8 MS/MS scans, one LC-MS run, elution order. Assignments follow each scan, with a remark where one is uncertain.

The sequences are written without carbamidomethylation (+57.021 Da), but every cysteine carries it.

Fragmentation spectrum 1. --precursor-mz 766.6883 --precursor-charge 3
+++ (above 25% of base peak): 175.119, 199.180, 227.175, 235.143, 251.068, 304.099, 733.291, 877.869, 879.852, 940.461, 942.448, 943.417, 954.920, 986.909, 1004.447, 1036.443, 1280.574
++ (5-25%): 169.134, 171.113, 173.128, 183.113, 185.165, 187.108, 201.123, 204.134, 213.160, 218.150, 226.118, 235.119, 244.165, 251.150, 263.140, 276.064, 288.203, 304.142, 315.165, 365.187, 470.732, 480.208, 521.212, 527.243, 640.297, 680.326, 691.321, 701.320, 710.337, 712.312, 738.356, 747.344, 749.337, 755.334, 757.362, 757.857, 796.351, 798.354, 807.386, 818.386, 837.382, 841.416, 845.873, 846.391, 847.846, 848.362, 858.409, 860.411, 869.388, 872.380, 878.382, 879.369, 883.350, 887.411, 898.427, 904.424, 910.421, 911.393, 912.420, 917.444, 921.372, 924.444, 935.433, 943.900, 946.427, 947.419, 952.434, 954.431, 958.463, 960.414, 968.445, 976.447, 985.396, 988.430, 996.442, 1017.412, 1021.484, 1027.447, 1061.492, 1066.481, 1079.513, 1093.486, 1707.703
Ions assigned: 199.180 -> a2 | 201.123 -> y2-NH3 | 218.150 -> y2 | 227.175 -> b2 | 315.165 -> int. NTV | 365.187 -> y3 | 480.208 -> y4 | 680.326 -> y6 | 845.873 -> y15-CH4SO^2+ | 877.869 -> y15^2+ | 878.382 -> y8-NH3 | 986.909 -> y17^2+ | 1004.447 -> y18-CH4SO^2+ | 1027.447 -> y18-H2O^2+ | 1036.443 -> y18^2+
Top candidate: LLVSMCQGNRDETNTVDM[Oxidation]AK [90%]
Cleavages seen: 7 of 19
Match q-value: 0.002
Precursor neutral mass: 2297.043 Da

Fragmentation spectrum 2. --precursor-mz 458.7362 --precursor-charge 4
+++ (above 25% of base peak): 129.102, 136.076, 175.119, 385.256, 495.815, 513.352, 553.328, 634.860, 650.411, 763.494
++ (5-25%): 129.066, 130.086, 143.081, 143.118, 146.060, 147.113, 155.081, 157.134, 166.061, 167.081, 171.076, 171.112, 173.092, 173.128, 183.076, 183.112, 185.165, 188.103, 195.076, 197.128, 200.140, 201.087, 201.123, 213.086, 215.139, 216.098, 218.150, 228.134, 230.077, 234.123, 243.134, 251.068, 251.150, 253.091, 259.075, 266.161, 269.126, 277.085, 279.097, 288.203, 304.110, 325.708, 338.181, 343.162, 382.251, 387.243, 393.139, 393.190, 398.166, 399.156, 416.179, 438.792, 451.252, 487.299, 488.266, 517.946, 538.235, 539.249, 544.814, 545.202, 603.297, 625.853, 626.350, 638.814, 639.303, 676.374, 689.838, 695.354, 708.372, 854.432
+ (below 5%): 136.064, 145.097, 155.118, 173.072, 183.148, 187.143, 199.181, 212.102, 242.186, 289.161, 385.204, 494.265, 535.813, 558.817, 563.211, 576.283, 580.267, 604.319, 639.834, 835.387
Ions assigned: 129.102 -> y1-H2O | 130.086 -> y1-NH3 | 147.113 -> y1 | 200.140 -> y2-H2O | 201.123 -> y2-NH3 | 215.139 -> a2 | 218.150 -> y2 | 243.134 -> b2 | 603.297 -> y10^2+ | 638.814 -> y11^2+ | 695.354 -> y12^2+ | 854.432 -> y7
Top candidate: LEAELADVHHQLEEAK [90%]
Cleavages seen: 7 of 15
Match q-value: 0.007
Precursor neutral mass: 1830.916 Da
Probable co-eluting peptide: NTAEM[Oxidation]YDNILHKPLR, charge 4, m/z 458.48; its peaks: 175.119 -> y1 | 216.098 -> b2 | 288.203 -> y2 | 385.256 -> y3 | 416.179 -> b4 | 513.352 -> y4 | 563.211 -> b5 | 650.411 -> y5 | 763.494 -> y6

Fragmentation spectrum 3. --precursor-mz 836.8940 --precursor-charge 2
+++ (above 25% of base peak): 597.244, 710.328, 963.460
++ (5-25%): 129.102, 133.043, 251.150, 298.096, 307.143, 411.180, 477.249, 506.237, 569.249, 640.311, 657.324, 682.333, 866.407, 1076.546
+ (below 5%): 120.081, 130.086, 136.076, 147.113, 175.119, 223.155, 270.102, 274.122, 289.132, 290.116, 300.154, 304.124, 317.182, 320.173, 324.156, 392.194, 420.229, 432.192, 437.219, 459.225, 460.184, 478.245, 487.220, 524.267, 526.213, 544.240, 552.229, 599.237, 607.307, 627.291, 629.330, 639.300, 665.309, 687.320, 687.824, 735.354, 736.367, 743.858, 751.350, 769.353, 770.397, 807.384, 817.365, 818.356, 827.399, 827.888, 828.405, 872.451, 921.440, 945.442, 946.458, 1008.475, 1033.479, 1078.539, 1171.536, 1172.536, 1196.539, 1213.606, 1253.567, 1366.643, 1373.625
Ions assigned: 120.081 -> immonium F | 133.043 -> immonium C(cam) | 136.076 -> immonium Y | 175.119 -> y1 | 320.173 -> int. YR | 597.244 -> y4 | 710.328 -> y5 | 807.384 -> b7 | 827.888 -> parent-H2O^2+ | 866.407 -> y7 | 945.442 -> b9-H2O | 963.460 -> b9 | 1076.546 -> b10
Top candidate: SGQQSYRGVIDCFR [45%]; alternatively another sequence or form [55%]
Precursor neutral mass: 1671.773 Da

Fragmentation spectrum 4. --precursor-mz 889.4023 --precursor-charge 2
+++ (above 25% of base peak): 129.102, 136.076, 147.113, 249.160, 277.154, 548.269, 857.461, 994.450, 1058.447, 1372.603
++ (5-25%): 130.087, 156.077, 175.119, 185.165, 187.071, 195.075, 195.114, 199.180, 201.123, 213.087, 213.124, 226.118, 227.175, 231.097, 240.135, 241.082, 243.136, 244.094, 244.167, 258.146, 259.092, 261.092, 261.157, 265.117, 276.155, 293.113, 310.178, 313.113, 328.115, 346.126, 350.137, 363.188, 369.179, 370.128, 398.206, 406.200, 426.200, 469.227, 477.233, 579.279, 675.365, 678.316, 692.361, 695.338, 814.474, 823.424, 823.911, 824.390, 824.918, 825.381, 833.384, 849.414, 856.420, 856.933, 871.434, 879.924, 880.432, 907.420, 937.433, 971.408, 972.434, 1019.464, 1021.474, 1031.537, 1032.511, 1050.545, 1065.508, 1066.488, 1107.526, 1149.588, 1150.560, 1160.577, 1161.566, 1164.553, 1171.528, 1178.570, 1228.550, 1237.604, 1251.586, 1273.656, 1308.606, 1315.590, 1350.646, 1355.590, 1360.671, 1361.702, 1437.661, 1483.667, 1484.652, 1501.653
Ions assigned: 129.102 -> y1-H2O | 130.087 -> y1-NH3 | 136.076 -> immonium Y | 147.113 -> y1 | 249.160 -> a2 | 258.146 -> y2-H2O | 276.155 -> y2 | 277.154 -> b2 | 350.137 -> int. YEG | 363.188 -> y3 | 406.200 -> b3 | 477.233 -> y4 | 971.408 -> y8 | 1058.447 -> y9 | 1171.528 -> y10 | 1228.550 -> y11 | 1315.590 -> y12 | 1355.590 -> y13-NH3 | 1372.603 -> y13 | 1484.652 -> b14-H2O | 1501.653 -> y14
Top candidate: LYEGSGLSMEFSNSEK [99%]
Cleavages seen: 11 of 15
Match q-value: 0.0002
Precursor neutral mass: 1776.790 Da
Probable co-eluting peptide: ETDASLEDQLKEAAEK, charge 2, m/z 888.93; its peaks: 231.097 -> b2 | 346.126 -> b3 | 675.365 -> y6 | 1031.537 -> y9 | 1160.577 -> y10 | 1273.656 -> y11

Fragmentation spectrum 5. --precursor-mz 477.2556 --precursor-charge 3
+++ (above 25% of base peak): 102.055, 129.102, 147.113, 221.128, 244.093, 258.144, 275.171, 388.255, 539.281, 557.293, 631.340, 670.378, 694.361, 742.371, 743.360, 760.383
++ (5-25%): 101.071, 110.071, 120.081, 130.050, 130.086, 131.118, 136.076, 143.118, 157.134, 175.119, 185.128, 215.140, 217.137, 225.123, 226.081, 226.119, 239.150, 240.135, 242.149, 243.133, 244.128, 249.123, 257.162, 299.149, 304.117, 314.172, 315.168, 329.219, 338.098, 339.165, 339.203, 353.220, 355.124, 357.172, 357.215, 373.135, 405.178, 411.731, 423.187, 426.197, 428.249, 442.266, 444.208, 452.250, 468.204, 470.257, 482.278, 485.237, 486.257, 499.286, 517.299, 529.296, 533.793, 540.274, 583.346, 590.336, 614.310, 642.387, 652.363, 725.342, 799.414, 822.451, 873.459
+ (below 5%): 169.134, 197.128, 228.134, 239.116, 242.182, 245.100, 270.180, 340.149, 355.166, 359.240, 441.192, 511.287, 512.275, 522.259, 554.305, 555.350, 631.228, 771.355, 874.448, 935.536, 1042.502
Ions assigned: 101.071 -> immonium Q | 102.055 -> immonium E | 129.102 -> y1-H2O | 130.086 -> y1-NH3 | 147.113 -> y1 | 157.134 -> int. AL-CO | 185.128 -> int. AL | 215.140 -> int. IE-CO | 225.123 -> int. IE-H2O | 226.081 -> int. EN-H2O | 226.119 -> b2-H2O | 242.149 -> int. LQ | 243.133 -> int. IE | 244.093 -> int. EN | 244.128 -> b2 | 257.162 -> y2-H2O | 258.144 -> y2-NH3 | 275.171 -> y2 | 314.172 -> int. IEA | 329.219 -> a3 | 339.203 -> b3-H2O | 355.124 -> int. ENE-H2O | 357.215 -> b3 | 373.135 -> int. ENE | 388.255 -> y3 | 442.266 -> int. KIEA | 485.237 -> int. NELQ | 486.257 -> b4 | 499.286 -> y4-H2O | 517.299 -> y4 | 529.296 -> a5 | 539.281 -> b5-H2O | 540.274 -> b5-NH3 | 557.293 -> b5 | 614.310 -> y5-NH3 | 631.340 -> y5 | 652.363 -> b6-H2O | 670.378 -> b6 | 742.371 -> y6-H2O | 743.360 -> y6-NH3 | 760.383 -> y6 | 799.414 -> b7 | 873.459 -> y7 | 1042.502 -> b9
Top candidate: DKIEALENELQK [99%]
Cleavages seen: 10 of 11
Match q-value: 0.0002
Protein: Uncharacterized protein (pdam_00001018, A0A3M6T619)
Location: 2214-2225
Precursor neutral mass: 1428.745 Da

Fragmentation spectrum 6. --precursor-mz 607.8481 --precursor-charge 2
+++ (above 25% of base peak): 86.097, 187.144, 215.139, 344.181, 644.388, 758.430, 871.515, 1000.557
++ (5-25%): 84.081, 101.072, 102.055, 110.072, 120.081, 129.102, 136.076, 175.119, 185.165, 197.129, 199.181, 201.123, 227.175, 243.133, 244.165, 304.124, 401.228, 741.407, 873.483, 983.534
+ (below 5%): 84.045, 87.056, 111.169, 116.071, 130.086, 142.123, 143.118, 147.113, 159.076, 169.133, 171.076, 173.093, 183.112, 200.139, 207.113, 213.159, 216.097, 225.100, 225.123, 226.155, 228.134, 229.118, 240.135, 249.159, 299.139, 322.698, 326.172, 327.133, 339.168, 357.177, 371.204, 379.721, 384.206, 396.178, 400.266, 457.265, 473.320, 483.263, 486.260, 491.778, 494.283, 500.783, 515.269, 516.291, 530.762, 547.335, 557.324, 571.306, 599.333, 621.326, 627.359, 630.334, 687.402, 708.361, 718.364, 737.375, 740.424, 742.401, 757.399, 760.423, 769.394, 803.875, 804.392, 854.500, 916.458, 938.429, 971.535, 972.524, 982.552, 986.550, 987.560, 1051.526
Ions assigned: 84.045 -> immonium E-H2O | 86.097 -> immonium L/I | 101.072 -> immonium Q | 102.055 -> immonium E | 175.119 -> y1 | 187.144 -> a2 | 197.129 -> b2-H2O | 200.139 -> int. VQ-CO | 215.139 -> b2 | 225.123 -> int. LE-H2O | 228.134 -> int. VQ | 243.133 -> int. LE | 326.172 -> b3-H2O | 344.181 -> b3 | 371.204 -> y6-NH3^2+ | 379.721 -> y6^2+ | 457.265 -> b4 | 491.778 -> y8-H2O^2+ | 500.783 -> y8^2+ | 557.324 -> y9^2+ | 599.333 -> parent-NH3^2+ | 741.407 -> b7 | 758.430 -> y6 | 871.515 -> y7 | 982.552 -> y8-H2O | 983.534 -> y8-NH3 | 1000.557 -> y8
Top candidate: TLELGVQWLR [99%]
Cleavages seen: 6 of 9
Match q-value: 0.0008
Precursor neutral mass: 1213.682 Da

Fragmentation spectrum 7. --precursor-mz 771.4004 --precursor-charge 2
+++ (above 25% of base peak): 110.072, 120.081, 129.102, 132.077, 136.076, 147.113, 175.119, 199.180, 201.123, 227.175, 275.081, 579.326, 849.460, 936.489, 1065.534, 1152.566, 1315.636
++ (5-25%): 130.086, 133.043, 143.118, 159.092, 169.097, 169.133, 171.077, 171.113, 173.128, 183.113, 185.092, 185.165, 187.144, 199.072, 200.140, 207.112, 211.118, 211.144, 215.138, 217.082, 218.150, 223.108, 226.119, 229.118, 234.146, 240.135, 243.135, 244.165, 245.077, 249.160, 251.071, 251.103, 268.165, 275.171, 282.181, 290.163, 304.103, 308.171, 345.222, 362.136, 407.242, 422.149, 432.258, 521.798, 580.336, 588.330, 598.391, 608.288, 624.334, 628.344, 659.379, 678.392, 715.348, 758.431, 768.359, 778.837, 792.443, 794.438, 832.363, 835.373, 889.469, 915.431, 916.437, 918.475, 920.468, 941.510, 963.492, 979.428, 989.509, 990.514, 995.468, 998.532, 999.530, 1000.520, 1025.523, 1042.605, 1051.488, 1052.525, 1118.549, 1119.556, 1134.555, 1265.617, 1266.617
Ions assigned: 120.081 -> immonium F | 136.076 -> immonium Y | 143.118 -> int. GI-CO | 171.113 -> int. GI | 175.119 -> y1 | 199.072 -> int. SE-H2O | 199.180 -> a2 | 217.082 -> int. SE | 223.108 -> int. YS-CO | 227.175 -> b2 | 251.103 -> int. YS | 345.222 -> y3 | 432.258 -> y4 | 579.326 -> y5 | 678.392 -> y6 | 792.443 -> y7 | 849.460 -> y8 | 918.475 -> y9-H2O | 936.489 -> y9 | 963.492 -> b9 | 1065.534 -> y10 | 1134.555 -> y11-H2O | 1152.566 -> y11 | 1315.636 -> y12
Top candidate: ILYSESGNVFSGIR [99%]
Cleavages seen: 11 of 13
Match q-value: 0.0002
Protein: Sushi, von Willebrand factor type A, EGF and pentraxin domain-containing protein 1 (PMEA_00005976, A0AAU9WDN6)
Location: 125-138
Precursor neutral mass: 1540.786 Da

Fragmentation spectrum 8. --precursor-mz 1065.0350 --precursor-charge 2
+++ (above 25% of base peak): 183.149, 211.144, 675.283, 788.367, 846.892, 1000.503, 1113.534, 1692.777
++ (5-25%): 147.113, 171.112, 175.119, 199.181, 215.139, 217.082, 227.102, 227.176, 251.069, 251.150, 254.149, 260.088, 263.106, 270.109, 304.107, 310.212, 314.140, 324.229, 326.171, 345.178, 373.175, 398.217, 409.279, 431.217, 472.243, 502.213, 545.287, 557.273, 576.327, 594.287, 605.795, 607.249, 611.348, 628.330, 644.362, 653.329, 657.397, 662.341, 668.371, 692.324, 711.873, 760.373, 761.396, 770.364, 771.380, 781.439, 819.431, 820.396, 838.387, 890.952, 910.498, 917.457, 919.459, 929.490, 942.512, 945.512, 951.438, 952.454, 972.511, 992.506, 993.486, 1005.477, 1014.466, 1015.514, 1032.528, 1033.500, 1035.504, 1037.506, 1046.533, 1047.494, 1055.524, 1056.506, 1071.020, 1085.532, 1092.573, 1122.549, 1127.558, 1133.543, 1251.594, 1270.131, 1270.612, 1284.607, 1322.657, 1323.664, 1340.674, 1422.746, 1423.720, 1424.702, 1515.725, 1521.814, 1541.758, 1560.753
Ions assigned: 147.113 -> y1 | 199.181 -> a2 | 227.176 -> b2 | 324.229 -> b3 | 838.387 -> y17-NH3^2+ | 846.892 -> y17^2+ | 1122.549 -> y11 | 1251.594 -> y12 | 1424.702 -> b14 | 1692.777 -> y17
Top candidate: LLPLPGDTAESCGLELGATSK [90%]
Cleavages seen: 7 of 20
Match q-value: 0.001
Precursor neutral mass: 2128.055 Da

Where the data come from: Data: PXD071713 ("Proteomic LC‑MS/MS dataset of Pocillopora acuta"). The specimen is from Pocillopora acuta. Experimental condition: material: whole larvae (pool of 10); time: planula larva. The protein sample was treated with trypsin for digestion. Tandem mass spectra were obtained on Q Exactive HF by means of HCD fragmentation.